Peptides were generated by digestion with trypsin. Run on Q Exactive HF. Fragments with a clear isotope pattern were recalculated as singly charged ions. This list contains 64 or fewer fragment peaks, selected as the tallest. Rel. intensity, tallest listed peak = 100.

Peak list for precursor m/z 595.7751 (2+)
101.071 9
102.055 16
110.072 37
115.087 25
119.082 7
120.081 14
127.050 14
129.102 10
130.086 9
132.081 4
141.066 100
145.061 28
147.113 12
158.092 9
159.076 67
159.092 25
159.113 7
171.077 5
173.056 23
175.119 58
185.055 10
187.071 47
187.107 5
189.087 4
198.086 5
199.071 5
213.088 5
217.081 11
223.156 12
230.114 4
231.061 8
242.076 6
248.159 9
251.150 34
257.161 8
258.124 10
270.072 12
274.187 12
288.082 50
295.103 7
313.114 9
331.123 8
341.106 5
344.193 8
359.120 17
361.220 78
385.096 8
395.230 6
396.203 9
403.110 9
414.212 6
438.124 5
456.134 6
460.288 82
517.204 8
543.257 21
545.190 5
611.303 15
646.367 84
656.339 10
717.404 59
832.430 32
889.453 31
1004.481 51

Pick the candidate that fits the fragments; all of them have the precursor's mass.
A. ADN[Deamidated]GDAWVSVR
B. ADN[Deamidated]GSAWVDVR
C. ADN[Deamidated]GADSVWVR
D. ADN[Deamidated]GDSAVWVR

It's A: ADN[Deamidated]GDAWVSVR.

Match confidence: very high, 99%
Labelled peaks:
int N[Deamidated]G-CO 145.061
y1-NH3 158.092
a2 159.076
imm W 159.092
int VS-CO 159.113
int N[Deamidated]G 173.056
y1 175.119
b2 187.071
int VS 187.107
int DN[Deamidated] 231.061
y2-NH3 257.161
int AW 258.124
y2 274.187
int DN[Deamidated]G 288.082
a4 331.123
b4-H2O 341.106
y3-NH3 344.193
b4 359.120
y3 361.220
int DN[Deamidated]GD 403.110
b5-H2O 456.134
y4 460.288
y5 646.367
y6 717.404
y7 832.430
y8 889.453
y9 1004.481